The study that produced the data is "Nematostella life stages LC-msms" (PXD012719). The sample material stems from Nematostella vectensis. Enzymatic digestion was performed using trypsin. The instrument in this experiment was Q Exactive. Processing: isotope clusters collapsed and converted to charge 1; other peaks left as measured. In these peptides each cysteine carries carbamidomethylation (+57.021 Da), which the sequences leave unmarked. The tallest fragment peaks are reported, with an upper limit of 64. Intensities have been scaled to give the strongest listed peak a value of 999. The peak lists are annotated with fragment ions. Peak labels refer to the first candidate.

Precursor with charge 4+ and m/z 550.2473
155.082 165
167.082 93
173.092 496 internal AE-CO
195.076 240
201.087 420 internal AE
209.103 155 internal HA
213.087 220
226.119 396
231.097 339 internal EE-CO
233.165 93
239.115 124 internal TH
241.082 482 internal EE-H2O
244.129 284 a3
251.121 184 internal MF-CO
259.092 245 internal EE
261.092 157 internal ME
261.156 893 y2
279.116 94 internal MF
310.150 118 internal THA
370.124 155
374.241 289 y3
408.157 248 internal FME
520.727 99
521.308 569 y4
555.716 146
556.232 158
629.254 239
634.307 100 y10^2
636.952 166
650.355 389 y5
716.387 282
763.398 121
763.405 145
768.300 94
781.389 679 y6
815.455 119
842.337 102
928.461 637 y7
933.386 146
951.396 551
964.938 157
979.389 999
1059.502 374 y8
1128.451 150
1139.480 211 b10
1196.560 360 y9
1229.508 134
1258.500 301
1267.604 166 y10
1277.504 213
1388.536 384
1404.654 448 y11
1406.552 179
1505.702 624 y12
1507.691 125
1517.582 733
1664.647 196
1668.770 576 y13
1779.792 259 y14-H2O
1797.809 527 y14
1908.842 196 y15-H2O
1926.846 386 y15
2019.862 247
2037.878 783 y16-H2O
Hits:
1. AAEEEYTHAHMFMEFLNK [0.99]
Formula: C98H140N24O30S2
Monoisotopic mass: 2196.9609 Da
Intensity explained: 61%
Measured neutral mass: 2196.960 Da